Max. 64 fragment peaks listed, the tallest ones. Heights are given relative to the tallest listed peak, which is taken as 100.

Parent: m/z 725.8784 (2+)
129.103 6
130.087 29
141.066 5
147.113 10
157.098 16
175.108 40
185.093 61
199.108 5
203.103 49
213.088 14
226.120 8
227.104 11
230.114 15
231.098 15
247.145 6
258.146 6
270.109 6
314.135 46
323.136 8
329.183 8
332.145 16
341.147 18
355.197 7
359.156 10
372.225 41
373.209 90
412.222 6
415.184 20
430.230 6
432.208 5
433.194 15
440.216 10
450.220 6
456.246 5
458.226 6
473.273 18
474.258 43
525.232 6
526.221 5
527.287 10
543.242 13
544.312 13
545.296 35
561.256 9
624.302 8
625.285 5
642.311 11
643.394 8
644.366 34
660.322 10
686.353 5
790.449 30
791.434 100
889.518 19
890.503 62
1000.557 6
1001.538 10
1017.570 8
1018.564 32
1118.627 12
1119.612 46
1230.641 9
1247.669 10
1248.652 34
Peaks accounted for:
| m/z | ion |
|---|---|
| 147.11 | y1 |
| 373.21 | y3 |
| 474.26 | y4 |
| 545.30 | y5 |
| 644.37 | y6 |
| 791.43 | y7 |
| 890.50 | y8 |
| 1018.56 | y9 |
| 1119.61 | y10 |
| 1248.65 | y11 |
| 203.10 | b2 |
| 332.15 | b3 |
| 433.19 | b4 |
| 561.26 | b5 |
| 660.32 | b6 |
| 129.10 | y1-H2O |
| 130.09 | y1-NH3 |
| 258.15 | y2-H2O |
| 355.20 | y3-H2O |
| 456.25 | y4-H2O |
| 527.29 | y5-H2O |
| 1000.56 | y9-H2O |
| 1001.54 | y9-NH3 |
| 1230.64 | y11-H2O |
| 185.09 | b2-H2O |
| 314.14 | b3-H2O |
| 415.18 | b4-H2O |
| 543.24 | b5-H2O |
| 642.31 | b6-H2O |
| 175.11 | a2 |
| 199.11 | int TP |
| 213.09 | int TE-H2O |
| 227.10 | int PQ(deam) |
| 230.11 | int TQ |
| 231.10 | int TE |
| 247.15 | int VF |
| 329.18 | int TQV |
| 341.15 | int ETQ-H2O |
| 359.16 | int ETQ |
| 458.23 | int ETQV |
Suggested sequence: TTETQVFVATPQ(deam)K 99%
Modifications: deamidation on Q12
Elemental formula: C64H103N15O23
Calculated mass: 1449.7351 Da
Cleavages seen: 10 of 12
Species: Homo sapiens
Measured neutral mass: 1449.742 Da

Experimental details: Source organism: Homo sapiens. The digestion used trypsin. Fragmentation | HCD.